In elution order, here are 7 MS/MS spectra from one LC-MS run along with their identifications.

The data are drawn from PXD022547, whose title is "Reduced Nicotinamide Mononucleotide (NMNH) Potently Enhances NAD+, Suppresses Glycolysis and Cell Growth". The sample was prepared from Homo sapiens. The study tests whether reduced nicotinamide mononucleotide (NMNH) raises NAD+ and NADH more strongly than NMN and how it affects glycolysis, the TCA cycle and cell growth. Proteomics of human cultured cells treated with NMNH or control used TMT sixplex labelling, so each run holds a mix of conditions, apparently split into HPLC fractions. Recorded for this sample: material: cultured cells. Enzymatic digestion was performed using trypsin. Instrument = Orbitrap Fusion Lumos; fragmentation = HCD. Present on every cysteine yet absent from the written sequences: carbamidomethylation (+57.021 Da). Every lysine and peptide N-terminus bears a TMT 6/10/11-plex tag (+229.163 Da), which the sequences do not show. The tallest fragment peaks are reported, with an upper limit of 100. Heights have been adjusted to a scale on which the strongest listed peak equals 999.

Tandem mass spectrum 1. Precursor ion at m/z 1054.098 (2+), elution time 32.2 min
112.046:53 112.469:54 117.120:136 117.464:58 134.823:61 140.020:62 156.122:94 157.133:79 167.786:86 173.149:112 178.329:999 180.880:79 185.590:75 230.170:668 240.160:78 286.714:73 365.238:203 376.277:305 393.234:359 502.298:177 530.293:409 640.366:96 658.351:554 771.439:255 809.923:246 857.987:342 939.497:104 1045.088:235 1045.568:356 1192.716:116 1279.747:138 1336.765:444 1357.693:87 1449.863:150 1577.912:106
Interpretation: YHQIGSGKCEIK, probability 99%
Mods: only the fixed ones
Monoisotopic mass: 2106.1864 Da
Backbone bonds with an ion: 8 of 11
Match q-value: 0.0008
Protein match: Heterogeneous nuclear ribonucleoprotein D-like (HNRNPDL, O14979)
Explained peaks:
376.277 y_1
1192.716 y_6
1279.747 y_7
1336.765 y_8
1449.863 y_9
1577.912 y_10
857.987 y_11^2+
393.234 b_1
530.293 b_2
658.351 b_3
771.439 b_4
809.923 b_10^2+
365.238 a_1
502.298 a_2
1045.088 precursor-H2O^2+
230.170 cleaved tag

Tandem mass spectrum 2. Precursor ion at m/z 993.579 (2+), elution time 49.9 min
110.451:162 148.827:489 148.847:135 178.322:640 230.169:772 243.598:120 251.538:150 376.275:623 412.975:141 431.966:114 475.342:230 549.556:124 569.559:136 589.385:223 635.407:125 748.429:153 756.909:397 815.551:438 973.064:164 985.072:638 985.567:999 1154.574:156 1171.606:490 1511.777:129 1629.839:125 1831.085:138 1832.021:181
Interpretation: HLREYQDLLNVK, probability 90%
Mods: only the fixed ones
Monoisotopic mass: 1985.1464 Da
Backbone bonds with an ion: 4 of 11
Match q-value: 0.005
Explained peaks:
376.275 y_1
475.342 y_2
589.385 y_3
815.551 y_5
1171.606 b_7
748.429 b_4-NH3
1154.574 b_7-NH3
985.072 precursor-NH3^2+
230.169 cleaved tag
985.567 precursor-NH3^2+ iso1

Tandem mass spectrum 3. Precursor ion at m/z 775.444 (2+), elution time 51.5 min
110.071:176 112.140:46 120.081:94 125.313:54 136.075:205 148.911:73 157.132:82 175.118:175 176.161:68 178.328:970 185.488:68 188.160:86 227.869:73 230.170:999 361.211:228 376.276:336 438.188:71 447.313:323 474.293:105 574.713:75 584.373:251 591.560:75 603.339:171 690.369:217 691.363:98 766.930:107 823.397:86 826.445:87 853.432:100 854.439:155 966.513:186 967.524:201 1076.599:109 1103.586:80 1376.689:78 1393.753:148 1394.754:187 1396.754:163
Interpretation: MLESYLHAK, probability 99%
Mods: only the fixed ones
Monoisotopic mass: 1548.8740 Da
Backbone bonds with an ion: 8 of 8
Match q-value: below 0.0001
Protein match: Histone-arginine methyltransferase CARM1 (CARM1, Q86X55)
Explained peaks:
376.276 y_1
447.313 y_2
584.373 y_3
1076.599 y_7
361.211 b_1
474.293 b_2
603.339 b_3
690.369 b_4
853.432 b_5
966.513 b_6
1103.586 b_7
766.930 precursor-NH3^2+
110.071 imm(H)
136.075 imm(Y)
230.170 cleaved tag
967.524 b_6 iso1

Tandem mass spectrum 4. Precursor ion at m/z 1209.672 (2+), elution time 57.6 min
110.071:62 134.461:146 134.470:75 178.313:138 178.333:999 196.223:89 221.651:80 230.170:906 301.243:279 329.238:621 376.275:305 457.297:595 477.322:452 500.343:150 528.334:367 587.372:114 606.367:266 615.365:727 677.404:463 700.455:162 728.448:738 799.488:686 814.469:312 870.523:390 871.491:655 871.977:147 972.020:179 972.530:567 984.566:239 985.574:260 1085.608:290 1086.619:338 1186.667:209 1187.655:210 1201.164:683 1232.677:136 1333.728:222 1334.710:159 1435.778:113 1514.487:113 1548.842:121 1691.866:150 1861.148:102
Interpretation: VQASLAANTFTITGHAETK, probability 99%
Mods: only the fixed ones
Monoisotopic mass: 2417.3320 Da
Backbone bonds with an ion: 18 of 18
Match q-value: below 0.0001
Protein match: Transcription factor BTF3 (BTF3, P20290)
Explained peaks:
376.275 y_1
477.322 y_2
606.367 y_3
677.404 y_4
814.469 y_5
871.491 y_6
972.530 y_7
1186.667 y_9
329.238 b_1
457.297 b_2
528.334 b_3
615.365 b_4
728.448 b_5
799.488 b_6
870.523 b_7
984.566 b_8
1085.608 b_9
1232.677 b_10
1333.728 b_11
301.243 a_1
500.343 a_3
587.372 a_4
700.455 a_5
1201.164 precursor-NH3^2+
110.071 imm(H)
230.170 cleaved tag
985.574 b_8 iso1
1086.619 b_9 iso1

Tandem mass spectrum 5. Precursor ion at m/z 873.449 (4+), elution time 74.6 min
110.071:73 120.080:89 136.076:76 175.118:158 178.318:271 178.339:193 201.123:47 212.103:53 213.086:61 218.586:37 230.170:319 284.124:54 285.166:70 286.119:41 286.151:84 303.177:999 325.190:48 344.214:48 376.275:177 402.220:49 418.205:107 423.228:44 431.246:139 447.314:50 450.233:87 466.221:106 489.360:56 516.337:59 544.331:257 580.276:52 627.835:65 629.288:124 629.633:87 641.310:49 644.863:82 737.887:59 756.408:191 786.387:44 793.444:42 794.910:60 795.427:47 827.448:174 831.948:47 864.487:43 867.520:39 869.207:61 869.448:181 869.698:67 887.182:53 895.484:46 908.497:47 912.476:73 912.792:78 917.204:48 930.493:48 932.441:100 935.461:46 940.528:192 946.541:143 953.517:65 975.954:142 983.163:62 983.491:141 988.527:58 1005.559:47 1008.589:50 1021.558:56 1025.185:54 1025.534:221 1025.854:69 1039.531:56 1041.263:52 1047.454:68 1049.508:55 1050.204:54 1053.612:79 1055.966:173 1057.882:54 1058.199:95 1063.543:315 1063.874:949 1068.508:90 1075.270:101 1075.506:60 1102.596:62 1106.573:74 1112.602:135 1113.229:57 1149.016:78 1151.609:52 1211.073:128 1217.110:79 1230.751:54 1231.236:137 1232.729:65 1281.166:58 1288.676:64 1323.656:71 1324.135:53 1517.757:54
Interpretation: NSLPDALLPNLLDRTPNEEIDRQNDDQR, probability 90%
Mods: only the fixed ones
Monoisotopic mass: 3489.7651 Da
Backbone bonds with an ion: 13 of 27
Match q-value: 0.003
Protein match: Dedicator of cytokinesis protein 7 (DOCK7, Q96N67)
Explained peaks:
175.118 y_1
303.177 y_2
418.205 y_3
466.221 y_7^2+
580.276 y_9^2+
629.288 y_15^3+
983.163 y_25^3+
344.214 b_1
431.246 b_2
544.331 b_3
756.408 b_5
827.448 b_6
940.528 b_7
1053.612 b_8
1025.185 b_25^3+
1063.543 b_26^3+
285.166 y_2-H2O
286.151 y_2-NH3
1211.073 y_20-NH3^2+
1323.656 y_22-H2O^2+
516.337 a_3
284.124 PDA internal
230.170 cleaved tag
983.491 y_25^3+ iso1
1063.874 b_26^3+ iso1

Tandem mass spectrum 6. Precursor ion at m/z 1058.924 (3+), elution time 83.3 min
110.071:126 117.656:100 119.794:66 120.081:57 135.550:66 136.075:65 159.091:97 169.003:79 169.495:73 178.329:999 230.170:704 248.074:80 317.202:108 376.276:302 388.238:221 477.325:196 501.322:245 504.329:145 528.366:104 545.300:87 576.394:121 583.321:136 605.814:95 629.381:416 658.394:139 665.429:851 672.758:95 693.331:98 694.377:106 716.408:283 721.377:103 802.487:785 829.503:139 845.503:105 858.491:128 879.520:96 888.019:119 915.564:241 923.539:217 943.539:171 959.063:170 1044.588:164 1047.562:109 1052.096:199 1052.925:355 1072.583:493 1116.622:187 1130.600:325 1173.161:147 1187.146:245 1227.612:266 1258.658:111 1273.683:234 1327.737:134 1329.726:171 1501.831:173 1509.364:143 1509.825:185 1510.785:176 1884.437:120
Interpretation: SALQSINEWAAQTTDGKLPEVTK, probability 99%
Mods: only the fixed ones
Monoisotopic mass: 3173.7541 Da
Backbone bonds with an ion: 17 of 22
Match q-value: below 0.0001
Protein match: Serpin H1 (SERPINH1, P50454)
Explained peaks:
376.276 y_1
477.325 y_2
576.394 y_3
802.487 y_5
915.564 y_6
665.429 y_8^2+
888.019 y_12^2+
923.539 y_13^2+
959.063 y_14^2+
1052.096 y_15^2+
1116.622 y_16^2+
1273.683 y_19^2+
317.202 b_1
388.238 b_2
501.322 b_3
629.381 b_4
716.408 b_5
829.503 b_6
943.539 b_7
1072.583 b_8
1258.658 b_9
1130.600 b_17^2+
1187.146 b_18^2+
1510.785 b_12-H2O
1044.588 a_8
1052.925 precursor-H2O^3+
159.091 imm(W)
230.170 cleaved tag

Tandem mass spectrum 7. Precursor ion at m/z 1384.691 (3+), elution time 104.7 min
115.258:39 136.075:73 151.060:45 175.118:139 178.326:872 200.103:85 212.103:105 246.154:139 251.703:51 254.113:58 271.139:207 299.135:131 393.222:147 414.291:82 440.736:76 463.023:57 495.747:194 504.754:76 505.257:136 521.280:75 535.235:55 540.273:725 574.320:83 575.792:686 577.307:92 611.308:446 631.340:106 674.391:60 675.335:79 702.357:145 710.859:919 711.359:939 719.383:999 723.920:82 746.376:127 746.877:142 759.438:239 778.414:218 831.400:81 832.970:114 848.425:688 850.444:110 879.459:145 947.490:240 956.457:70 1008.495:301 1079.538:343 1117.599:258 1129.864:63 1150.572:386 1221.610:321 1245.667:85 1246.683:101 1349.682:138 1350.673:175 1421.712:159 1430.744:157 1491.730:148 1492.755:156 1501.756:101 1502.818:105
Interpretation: ALCGFTEAAAQAAYLVGVSDPNSQAGQQGLVEPTQFAR, probability 99%
Mods: only the fixed ones
Monoisotopic mass: 4151.0585 Da
Backbone bonds with an ion: 22 of 37
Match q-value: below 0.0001
Protein match: Talin-1 (TLN1, Q9Y490)
Explained peaks:
175.118 y_1
246.154 y_2
393.222 y_3
521.280 y_4
719.383 y_6
848.425 y_7
947.490 y_8
1117.599 y_10
1245.667 y_11
1430.744 y_13
1501.756 y_14
414.291 b_2
574.320 b_3
631.340 b_4
778.414 b_5
879.459 b_6
1008.495 b_7
1079.538 b_8
1150.572 b_9
1221.610 b_10
1349.682 b_11
1491.730 b_13
702.357 y_6-NH3
831.400 y_7-NH3
1492.755 y_29-H2O^2+
200.103 AQ internal
212.103 PN internal
271.139 AAQ internal
299.135 PNS internal
136.075 imm(Y)